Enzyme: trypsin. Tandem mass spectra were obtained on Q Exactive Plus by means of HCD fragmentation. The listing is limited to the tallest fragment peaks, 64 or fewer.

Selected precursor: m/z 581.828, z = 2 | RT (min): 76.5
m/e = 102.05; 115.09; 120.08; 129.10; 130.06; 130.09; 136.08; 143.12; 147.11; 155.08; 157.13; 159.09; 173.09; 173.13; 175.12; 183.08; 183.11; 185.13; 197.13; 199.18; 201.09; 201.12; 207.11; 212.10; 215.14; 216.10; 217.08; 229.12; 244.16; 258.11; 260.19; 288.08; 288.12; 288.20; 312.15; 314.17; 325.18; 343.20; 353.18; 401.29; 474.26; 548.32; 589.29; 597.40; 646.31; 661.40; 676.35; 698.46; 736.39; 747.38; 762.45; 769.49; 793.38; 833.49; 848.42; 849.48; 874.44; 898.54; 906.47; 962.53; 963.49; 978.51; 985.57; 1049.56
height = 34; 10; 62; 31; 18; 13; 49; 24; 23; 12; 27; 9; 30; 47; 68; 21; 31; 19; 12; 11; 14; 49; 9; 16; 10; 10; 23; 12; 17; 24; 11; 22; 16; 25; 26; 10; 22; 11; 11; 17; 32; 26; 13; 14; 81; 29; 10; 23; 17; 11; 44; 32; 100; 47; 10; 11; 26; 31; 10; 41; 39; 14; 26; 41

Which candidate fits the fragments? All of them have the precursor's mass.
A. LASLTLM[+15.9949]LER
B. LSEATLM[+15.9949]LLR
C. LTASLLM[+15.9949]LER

Best fit: B

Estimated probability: 0.99
Fragment ions:
175.12 → y1
288.20 → y2
401.29 → y3
548.32 → y4
661.40 → y5
762.45 → y6
833.49 → y7
962.53 → y8
1049.56 → y9
201.12 → b2
597.40 → y5-CH4SO
698.46 → y6-CH4SO
769.49 → y7-CH4SO
985.57 → y9-CH4SO
183.11 → b2-H2O
312.15 → b3-H2O
173.13 → a2
288.12 → internal SEA
102.05 → immonium E